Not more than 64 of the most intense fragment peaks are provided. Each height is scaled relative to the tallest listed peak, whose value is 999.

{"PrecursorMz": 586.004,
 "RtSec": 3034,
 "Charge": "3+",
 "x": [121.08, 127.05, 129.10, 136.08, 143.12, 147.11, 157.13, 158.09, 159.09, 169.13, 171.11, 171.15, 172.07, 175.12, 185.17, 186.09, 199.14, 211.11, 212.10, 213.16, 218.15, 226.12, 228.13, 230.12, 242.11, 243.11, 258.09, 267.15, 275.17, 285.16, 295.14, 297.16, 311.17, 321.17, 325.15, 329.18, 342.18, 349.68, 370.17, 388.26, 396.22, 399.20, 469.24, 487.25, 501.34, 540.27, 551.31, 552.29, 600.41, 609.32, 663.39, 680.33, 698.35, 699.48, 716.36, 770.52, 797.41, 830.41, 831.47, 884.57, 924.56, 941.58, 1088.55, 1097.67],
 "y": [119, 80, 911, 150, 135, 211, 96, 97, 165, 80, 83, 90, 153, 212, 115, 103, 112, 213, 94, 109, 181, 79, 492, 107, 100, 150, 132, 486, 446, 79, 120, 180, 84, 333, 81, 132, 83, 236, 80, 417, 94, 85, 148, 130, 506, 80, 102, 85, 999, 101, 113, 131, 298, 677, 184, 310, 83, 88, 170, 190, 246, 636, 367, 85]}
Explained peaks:
600.41 → y6
129.10 → y1-H2O
699.48 → y7
941.58 → y10
501.34 → y5
228.13 → b2
275.17 → y3
388.26 → y4
770.52 → y8
698.35 → b8-H2O
924.56 → y10-NH3
211.11 → b2-NH3
147.11 → y1
716.36 → b8
218.15 → y2
172.07 → internal GN
243.11 → internal GNA
469.24 → b5-H2O
143.12 → internal AV-CO
329.18 → b3
487.25 → b5
185.17 → internal VL-CO
199.14 → internal VV
213.16 → internal VL
230.12 → internal QT
186.09 → internal NA
158.09 → internal NA-CO
212.10 → internal QT-H2O
171.15 → internal VV-CO
1097.67 → y12
311.17 → b3-H2O
171.11 → internal AV
342.18 → internal VGNA
797.41 → b9-H2O
540.27 → b6-H2O
285.16 → internal NAV
Proposed peptides:
- VQTSAATGVGNAVVLLGAK | 99%
Chemical formula: C76H134N22O25
Explained intensity: 68%

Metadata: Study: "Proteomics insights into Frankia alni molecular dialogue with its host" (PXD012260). The sample was sourced from Frankia alni ACN14a. Protease: trypsin. Instrument of acquisition: Q Exactive.